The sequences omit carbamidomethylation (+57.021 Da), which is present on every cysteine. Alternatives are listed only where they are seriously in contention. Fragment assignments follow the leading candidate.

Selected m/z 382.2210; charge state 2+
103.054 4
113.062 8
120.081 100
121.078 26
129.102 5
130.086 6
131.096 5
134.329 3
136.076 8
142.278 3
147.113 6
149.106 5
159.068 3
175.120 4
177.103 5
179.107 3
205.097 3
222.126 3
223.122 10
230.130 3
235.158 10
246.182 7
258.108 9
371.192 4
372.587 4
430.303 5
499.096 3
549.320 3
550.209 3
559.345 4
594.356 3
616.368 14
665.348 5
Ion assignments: imm F at 120.081, y1-H2O at 129.102, y1-NH3 at 130.086, y1 at 147.113, a2 at 177.103, b2 at 205.097, y2 at 246.182, internal-GEA at 258.108, internal-GEAI at 371.192, y4 at 430.303, y5 at 559.345, y6 at 616.368
Candidate sequences:
- FGEAIVK - 99%
Mods: none | Chemical formula: C36H58N8O10 | Theoretical neutral mass: 762.4276 Da | Cleavages seen: 5 of 6 | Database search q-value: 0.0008 | Protein match: fumarate hydratase (LOC112276185, A9S5C6) | Protein's organism: Physcomitrium patens | Neutral mass: 762.427 Da | Residues whose order the peaks leave open: A4-I5

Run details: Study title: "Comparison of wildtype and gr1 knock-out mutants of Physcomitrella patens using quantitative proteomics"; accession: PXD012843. The sample is from Physcomitrium patens. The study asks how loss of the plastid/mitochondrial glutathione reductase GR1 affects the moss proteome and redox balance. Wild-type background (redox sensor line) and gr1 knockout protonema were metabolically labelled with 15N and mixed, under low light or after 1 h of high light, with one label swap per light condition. Conditions of this sample: material: protonema; treatment: low light; mixed genotypes: wild type background (plastid roGFP2 sensor line) and gr1 knockout. Proteolysis was carried out with trypsin. MS/MS on Q Exactive, fragmentation by HCD.